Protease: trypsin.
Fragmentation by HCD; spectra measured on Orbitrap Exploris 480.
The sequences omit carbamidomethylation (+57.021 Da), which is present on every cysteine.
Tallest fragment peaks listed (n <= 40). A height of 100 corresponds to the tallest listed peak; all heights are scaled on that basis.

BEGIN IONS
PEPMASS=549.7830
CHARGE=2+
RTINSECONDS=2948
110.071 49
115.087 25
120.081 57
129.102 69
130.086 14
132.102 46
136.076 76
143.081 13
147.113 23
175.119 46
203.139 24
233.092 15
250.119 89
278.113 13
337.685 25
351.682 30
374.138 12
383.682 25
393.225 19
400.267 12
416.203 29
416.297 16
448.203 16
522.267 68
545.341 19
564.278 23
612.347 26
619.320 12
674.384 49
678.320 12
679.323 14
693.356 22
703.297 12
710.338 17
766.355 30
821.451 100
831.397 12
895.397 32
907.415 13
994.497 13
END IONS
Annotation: 147.113 (y1 +K) | 416.297 (y3 +LR) | 545.341 (y4 +E) | 674.384 (y5 +E) | 821.451 (y6 +F) | 278.113 (b2 +NY) | 129.102 (y1-18) | 130.086 (y1-17) | 250.119 (a2) | 120.081 (immonium F) | 136.076 (immonium Y)
Top hit: NYFEELRK [very high, 99%]
Modifications: none
Calculated monoisotopic mass: 1097.5506 Da
Precursor error: +0.8 ppm
Cleavages seen: 5 of 7
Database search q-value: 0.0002
Neutral mass: 1097.551 Da
Order not fixed by the main ion series: N1-Y2, L6-R7